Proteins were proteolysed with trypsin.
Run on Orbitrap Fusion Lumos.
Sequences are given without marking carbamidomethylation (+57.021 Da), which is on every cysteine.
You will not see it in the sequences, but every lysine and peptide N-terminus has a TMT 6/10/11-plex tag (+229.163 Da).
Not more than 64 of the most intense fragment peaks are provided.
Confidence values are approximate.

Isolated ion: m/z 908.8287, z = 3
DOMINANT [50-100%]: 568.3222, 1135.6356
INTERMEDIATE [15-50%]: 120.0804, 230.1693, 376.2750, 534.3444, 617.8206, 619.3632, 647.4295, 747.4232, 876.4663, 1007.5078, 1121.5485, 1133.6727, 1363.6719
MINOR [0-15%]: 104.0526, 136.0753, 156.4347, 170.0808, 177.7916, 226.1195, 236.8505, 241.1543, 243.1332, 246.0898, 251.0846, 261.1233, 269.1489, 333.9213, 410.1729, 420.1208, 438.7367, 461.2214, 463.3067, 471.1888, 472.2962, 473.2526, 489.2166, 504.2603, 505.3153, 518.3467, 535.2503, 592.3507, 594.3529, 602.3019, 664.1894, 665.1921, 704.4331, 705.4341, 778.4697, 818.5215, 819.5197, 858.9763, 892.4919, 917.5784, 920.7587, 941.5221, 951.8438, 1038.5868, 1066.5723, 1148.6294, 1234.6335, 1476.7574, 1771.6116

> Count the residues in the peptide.
Number of residues: 19.

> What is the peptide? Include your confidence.
ELFQEMNIELIPPYMIASK (confident, 99%)

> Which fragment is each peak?
104.0526: M immonium, 120.0804: F immonium, 136.0753: Y immonium, 230.1693: cleaved tag, 243.1332: int(IE), 246.0898: int(MN), 261.1233: int(PY), 376.2750: y1, 463.3067: y2, 472.2962: b2, 489.2166: int(PPYM), 534.3444: y3, 568.3222: y8^2+, 602.3019: int(PPYMI), 619.3632: b3, 647.4295: y4, 747.4232: b4, 778.4697: y5, 876.4663: b5, 1007.5078: b6, 1038.5868: y7, 1121.5485: b7, 1135.6356: y8, 1234.6335: b8, 1363.6719: b9, 1476.7574: b10